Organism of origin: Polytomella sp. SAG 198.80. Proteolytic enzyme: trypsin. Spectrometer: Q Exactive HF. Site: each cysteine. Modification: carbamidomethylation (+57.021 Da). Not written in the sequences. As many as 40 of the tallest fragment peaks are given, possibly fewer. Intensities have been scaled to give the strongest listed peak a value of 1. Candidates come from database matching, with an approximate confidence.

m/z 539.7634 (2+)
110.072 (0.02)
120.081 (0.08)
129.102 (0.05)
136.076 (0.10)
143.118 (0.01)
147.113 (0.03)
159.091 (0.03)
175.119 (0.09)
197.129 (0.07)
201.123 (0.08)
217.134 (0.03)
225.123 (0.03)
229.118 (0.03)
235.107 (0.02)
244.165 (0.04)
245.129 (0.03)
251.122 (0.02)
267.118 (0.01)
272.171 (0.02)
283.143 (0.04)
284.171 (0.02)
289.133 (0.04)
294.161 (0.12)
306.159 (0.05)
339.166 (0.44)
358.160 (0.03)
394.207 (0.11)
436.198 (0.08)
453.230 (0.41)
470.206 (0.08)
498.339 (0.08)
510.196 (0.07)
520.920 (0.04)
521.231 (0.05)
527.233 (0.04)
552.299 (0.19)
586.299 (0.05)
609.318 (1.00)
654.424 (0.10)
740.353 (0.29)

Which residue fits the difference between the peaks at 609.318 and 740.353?
The observed gap, 131.035, agrees with the residue mass of methionine (M), 131.040.

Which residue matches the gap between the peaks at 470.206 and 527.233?
The residue mass of glycine (G) is 57.021, which matches the gap of 57.027.

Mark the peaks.
609.32 (y5), 339.17 (b3), 453.23 (y3), 740.35 (y6), 552.30 (y4), 175.12 (y1), 120.08 (Imm-F), 470.21 (b4), 436.20 (y3-NH3), 510.20 (b5-NH3), 197.13 (a2), 306.16 (y2), 527.23 (b5), 289.13 (y2-NH3), 225.12 (b2)

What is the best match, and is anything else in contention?
[Gln->pyro-Glu]-QLNMGVFMR
Estimated confidence: 99%

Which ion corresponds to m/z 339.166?
You are looking at b3 at m/z 339.166, which corresponds to the first 3 residues (QLN), charge 1+.

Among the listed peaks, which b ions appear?
b2, b3, b4 and b5.

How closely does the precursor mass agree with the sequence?
Computed m/z 539.7623, giving +2.1 ppm error.

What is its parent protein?
60S ribosomal protein L7 (PPAR00522_LOCUS6996, A0A7S0YHE6, Polytomella parva), residues 107 to 115.